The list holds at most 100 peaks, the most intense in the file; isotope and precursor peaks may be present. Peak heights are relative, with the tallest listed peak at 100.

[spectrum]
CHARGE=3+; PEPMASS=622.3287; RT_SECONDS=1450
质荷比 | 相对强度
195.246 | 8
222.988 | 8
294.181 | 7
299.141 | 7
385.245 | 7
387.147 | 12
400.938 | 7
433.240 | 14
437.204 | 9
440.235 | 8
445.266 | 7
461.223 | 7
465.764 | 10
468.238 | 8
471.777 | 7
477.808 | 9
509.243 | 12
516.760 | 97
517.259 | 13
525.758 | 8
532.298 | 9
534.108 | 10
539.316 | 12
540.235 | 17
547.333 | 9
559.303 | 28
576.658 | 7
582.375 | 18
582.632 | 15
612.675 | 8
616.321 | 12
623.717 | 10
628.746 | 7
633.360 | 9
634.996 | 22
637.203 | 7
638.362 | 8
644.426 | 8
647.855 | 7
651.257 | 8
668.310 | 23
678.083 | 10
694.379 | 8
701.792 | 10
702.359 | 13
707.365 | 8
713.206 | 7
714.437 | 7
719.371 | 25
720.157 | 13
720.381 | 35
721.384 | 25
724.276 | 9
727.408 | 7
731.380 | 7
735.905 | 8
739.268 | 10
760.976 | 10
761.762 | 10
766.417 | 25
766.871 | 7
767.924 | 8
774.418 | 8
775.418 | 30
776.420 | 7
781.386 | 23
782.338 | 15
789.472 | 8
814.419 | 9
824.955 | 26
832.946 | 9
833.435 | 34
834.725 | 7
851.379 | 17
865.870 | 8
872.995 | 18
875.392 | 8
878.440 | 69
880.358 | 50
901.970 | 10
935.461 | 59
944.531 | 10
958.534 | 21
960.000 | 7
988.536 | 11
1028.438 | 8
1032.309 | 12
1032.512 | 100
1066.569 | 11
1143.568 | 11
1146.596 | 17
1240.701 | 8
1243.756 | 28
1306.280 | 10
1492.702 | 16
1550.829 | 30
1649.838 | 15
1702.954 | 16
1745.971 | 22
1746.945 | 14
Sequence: DTVIKYLPGPLQDMFK - about even or DTVLKYLPGPLQDMFK - about even
Observed mass: 1863.964 Da
Ions assigned (first sequence):
294.181	y2
465.764	b8++
468.238	y8++
516.760	y9++
517.259	y9++ iso1
539.316	b5-H2O
616.321	p-H2O+++
668.310	y5
720.381	b6
721.384	b6 iso1
766.417	y13-H2O++
775.418	y13++
781.386	y6
824.955	y14++
878.440	y7
935.461	y8
1032.512	y9

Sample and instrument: The sample is from Mus musculus. The workflow contained no protease digestion step. MS used: timsTOF Pro.